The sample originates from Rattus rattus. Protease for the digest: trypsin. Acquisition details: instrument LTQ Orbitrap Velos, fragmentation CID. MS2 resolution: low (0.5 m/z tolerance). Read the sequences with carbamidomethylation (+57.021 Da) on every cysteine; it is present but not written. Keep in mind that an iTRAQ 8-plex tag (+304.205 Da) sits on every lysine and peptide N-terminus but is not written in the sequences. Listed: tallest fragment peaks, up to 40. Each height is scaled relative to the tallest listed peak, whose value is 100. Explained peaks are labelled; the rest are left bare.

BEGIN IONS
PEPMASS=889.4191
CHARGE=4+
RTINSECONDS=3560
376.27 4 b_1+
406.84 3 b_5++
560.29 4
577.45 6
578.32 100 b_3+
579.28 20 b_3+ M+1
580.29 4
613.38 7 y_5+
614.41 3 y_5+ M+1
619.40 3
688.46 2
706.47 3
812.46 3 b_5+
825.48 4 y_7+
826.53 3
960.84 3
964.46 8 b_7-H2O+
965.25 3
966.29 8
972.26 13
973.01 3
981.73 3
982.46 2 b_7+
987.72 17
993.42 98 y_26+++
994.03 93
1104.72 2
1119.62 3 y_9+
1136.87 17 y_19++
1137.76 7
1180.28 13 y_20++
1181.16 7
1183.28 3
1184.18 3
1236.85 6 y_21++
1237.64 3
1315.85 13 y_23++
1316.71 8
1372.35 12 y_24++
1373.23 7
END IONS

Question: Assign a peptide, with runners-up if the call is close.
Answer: ASDPHLGTLSPEDSELETHDM(ox)FPDTIHSR
Confidence: confident, 99%

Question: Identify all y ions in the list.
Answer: y5, y7, y9, y19, y20, y21, y23, y24 and y26.

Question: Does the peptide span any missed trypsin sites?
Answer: There are none.

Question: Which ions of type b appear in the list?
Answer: b1, b3, b5 and b7.

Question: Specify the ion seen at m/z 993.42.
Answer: At m/z 993.42 the ion is y_26+++, which denotes the last 26 residues (PHLGTLSPEDSELETHDMFPDTIHSR), charge 3+.